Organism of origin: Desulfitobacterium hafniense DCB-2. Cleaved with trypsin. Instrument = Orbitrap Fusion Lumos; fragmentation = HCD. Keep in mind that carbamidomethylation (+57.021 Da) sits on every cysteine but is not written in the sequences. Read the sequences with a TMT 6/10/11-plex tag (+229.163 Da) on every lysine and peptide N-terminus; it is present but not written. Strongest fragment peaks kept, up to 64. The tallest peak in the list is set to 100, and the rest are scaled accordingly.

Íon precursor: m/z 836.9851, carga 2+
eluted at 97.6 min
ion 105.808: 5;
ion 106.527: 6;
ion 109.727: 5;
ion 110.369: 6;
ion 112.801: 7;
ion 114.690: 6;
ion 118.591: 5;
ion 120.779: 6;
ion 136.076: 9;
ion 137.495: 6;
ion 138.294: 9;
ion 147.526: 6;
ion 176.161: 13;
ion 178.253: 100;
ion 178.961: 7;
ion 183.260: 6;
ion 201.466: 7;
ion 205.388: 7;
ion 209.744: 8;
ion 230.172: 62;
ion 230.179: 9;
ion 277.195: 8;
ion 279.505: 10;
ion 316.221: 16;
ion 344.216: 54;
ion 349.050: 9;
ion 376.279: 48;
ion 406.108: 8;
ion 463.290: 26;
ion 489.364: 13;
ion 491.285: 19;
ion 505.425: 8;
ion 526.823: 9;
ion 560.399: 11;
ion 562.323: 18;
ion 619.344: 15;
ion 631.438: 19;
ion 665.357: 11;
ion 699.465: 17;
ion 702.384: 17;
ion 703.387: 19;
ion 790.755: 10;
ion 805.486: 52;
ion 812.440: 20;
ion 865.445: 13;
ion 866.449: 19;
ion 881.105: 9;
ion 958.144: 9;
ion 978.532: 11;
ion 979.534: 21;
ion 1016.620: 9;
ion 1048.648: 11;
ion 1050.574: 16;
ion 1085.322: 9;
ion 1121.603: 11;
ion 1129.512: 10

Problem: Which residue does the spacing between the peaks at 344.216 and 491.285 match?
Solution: The peaks are 147.069 apart, matching phenylalanine (F) with residue mass 147.068.

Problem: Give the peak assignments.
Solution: [(136.08, "immonium Y"), (230.17, "whole tag"), (316.22, "a1+"), (344.22, "b1+"), (376.28, "y1+"), (463.29, "a2+"), (489.36, "y2+"), (491.29, "b2+"), (560.40, "y3+"), (562.32, "b3+"), (619.34, "b4+"), (631.44, "y4+"), (702.38, "b5-CH4SO+"), (865.45, "b6-CH4SO+"), (978.53, "b7-CH4SO+")]

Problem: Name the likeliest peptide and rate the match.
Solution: NFAGM[+15.9949]YIAAIK
Confidence in the match: 0.99
Other candidates: -

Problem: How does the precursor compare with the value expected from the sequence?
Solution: The mass error is +7.9 ppm, as the calculated m/z is 836.9785.

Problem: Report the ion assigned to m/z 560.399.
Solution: m/z 560.399, ion y3+, the last 3 residues (AIK), charge 1+.